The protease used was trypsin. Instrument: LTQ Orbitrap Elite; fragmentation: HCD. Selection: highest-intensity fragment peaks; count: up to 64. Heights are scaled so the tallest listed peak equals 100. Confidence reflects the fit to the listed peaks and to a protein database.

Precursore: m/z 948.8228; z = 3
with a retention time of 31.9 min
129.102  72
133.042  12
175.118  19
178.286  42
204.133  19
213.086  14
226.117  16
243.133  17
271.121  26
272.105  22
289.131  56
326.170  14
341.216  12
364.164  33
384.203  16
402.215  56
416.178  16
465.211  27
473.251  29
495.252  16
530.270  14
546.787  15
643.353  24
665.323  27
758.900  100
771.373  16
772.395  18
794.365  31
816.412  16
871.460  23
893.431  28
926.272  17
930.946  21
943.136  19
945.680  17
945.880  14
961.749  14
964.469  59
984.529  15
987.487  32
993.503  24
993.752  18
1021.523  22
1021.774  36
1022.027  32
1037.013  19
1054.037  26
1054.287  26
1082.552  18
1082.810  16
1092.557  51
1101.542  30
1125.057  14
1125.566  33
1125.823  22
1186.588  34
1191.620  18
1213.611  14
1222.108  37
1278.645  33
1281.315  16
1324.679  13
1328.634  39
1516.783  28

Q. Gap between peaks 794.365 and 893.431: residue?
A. Gap 99.066: valine (V), residue mass 99.068.

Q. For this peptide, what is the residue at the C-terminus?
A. Lysine (K).

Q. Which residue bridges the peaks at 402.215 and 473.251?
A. Delta = 71.036; match: alanine (A) (residue mass 71.037).

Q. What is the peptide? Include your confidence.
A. C(cam)KLAGLEVLNDDPDLVKAVESLTC(cam)GK - 0.99

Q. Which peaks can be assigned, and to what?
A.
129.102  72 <y1-H2O+>
133.042  12 <a1+>
175.118  19 <?>
178.286  42 <?>
204.133  19 <y2+>
213.086  14 <internal DP>
226.117  16 <?>
243.133  17 <internal LE>
271.121  26 <b2-H2O+>
272.105  22 <b2-NH3+>
289.131  56 <b2+>
326.170  14 <internal PDL>
341.216  12 <?>
364.164  33 <y3+>
384.203  16 <b3-H2O+>
402.215  56 <b3+>
416.178  16 <?>
465.211  27 <y4+>
473.251  29 <b4+>
495.252  16 <?>
530.270  14 <b5+>
546.787  15 <y10++>
643.353  24 <b6+>
665.323  27 <y6+>
758.900  100 <y14++>
771.373  16 <?>
772.395  18 <b7+>
794.365  31 <y7+>
816.412  16 <y15++>
871.460  23 <b8+>
893.431  28 <y8+>
926.272  17 <?>
930.946  21 <y17++>
943.136  19 <p-NH3+++>
945.680  17 <?>
945.880  14 <?>
961.749  14 <?>
964.469  59 <y9+>
984.529  15 <?>
987.487  32 <y18++>
993.503  24 <?>
993.752  18 <?>
1021.523  22 <?>
1021.774  36 <?>
1022.027  32 <?>
1037.013  19 <y19++>
1054.037  26 <?>
1054.287  26 <?>
1082.552  18 <?>
1082.810  16 <?>
1092.557  51 <y10+>
1101.542  30 <y20++>
1125.057  14 <b21-H2O++>
1125.566  33 <b21-NH3++>
1125.823  22 <?>
1186.588  34 <y22++>
1191.620  18 <y11+>
1213.611  14 <b11+>
1222.108  37 <y23++>
1278.645  33 <y24++>
1281.315  16 <?>
1324.679  13 <?>
1328.634  39 <b12+>
1516.783  28 <y14+>